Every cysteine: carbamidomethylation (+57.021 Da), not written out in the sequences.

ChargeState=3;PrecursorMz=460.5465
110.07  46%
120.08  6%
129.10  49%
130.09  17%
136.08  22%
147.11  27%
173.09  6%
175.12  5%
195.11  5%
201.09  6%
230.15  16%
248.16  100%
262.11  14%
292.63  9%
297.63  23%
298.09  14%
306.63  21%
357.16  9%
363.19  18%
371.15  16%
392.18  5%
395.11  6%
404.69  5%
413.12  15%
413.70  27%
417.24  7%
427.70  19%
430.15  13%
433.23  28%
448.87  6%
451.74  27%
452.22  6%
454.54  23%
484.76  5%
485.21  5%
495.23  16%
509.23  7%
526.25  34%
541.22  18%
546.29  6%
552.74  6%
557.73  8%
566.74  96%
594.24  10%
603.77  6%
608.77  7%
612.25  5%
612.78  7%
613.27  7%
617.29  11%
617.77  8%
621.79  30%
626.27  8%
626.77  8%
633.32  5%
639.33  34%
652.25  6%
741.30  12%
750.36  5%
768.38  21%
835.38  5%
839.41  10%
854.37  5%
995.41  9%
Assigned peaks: 147.11 y1; 248.16 y2; 363.19 y3; 526.25 y4; 639.33 y5; 768.38 y6; 839.41 y7; 621.79 y10 2+; 298.09 b2; 413.12 b3; 541.22 b4; 612.25 b5; 306.63 b5 2+; 741.30 b6; 371.15 b6 2+; 427.70 b7 2+; 509.23 b8 2+; 566.74 b9 2+; 129.10 y1-H2O; 130.09 y1-NH3; 230.15 y2-H2O; 173.09 y3-H2O 2+; 750.36 y6-H2O; 612.78 y10-H2O 2+; 613.27 y10-NH3 2+; 395.11 b3-H2O; 262.11 b4-H2O 2+; 594.24 b5-H2O; 297.63 b5-H2O 2+; 557.73 b9-H2O 2+; 454.54 parent-H2O 3+; 201.09 int AE; 392.18 int LYD; 110.07 immonium H; 136.08 immonium Y
Candidate: HCDKAELYDTK (0.99)
Modified residues: only the fixed ones
Monoisotopic mass: 1378.6187 Da
Error: -0.8 ppm
Share of listed intensity explained: 74%
Residues the ladder does not order: none

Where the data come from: The sample: run type: standard. Fragmentation technique: HCD. Origin: chemical peptide synthesis.